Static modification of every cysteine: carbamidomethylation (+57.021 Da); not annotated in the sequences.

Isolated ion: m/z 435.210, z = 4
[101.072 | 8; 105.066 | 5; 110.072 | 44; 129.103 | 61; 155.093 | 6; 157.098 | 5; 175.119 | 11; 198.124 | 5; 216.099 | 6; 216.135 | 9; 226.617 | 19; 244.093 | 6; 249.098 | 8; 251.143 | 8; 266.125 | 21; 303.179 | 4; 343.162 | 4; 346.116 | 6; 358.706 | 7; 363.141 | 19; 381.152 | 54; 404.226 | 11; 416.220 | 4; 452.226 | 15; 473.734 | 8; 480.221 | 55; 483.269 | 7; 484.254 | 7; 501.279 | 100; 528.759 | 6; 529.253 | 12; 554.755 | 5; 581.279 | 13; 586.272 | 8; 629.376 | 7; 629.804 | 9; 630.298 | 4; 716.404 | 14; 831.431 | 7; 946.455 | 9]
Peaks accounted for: 175.119 (y1 +R); 303.179 (y2 +Q); 404.226 (y3 +T); 501.279 (y4 +P); 251.143 (y4²⁺); 629.376 (y5 +K); 716.404 (y6 +S); 358.706 (y6²⁺); 831.431 (y7 +D); 416.220 (y7²⁺); 946.455 (y8 +D); 473.734 (y8²⁺); 581.279 (y10²⁺ +SQ); 629.804 (y11²⁺ +P); 266.125 (b2 +HQ); 381.152 (b3 +D); 480.221 (b4 +V); 483.269 (y4-H2O); 484.254 (y4-NH3); 528.759 (y9-H2O²⁺); 529.253 (y9-NH3²⁺); 249.098 (b2-NH3); 363.141 (b3-H2O); 452.226 (a4); 198.124 (internal SK-H2O); 216.099 (internal SQ); 216.135 (internal SK); 244.093 (internal QD); 343.162 (internal QDV); 101.072 (imm(Q)); 110.072 (imm(H))
Likeliest peptide: HQDVPSQDDSKPTQR
Assignment confidence: very high
Runners-up: nothing close
PTMs: none
Formula: C70H112N24O28
Matched intensity: 81%
Bond coverage: 12 of 14
Organism: Homo sapiens
Observed mass: 1736.811 Da

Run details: The origin of the sample is Homo sapiens. Recorded for this sample: material: cultured cells; method: SILAC triplex (light, medium, heavy), Q Exactive HCD DDA; mixed cell types: embryonic stem cells, embryonic stem cell-derived MSC, bone marrow-derived MSC; extract: cytosolic protein fraction; fraction: 3. The peptides come from proteins digested with trypsin. Which fragmentation method? HCD.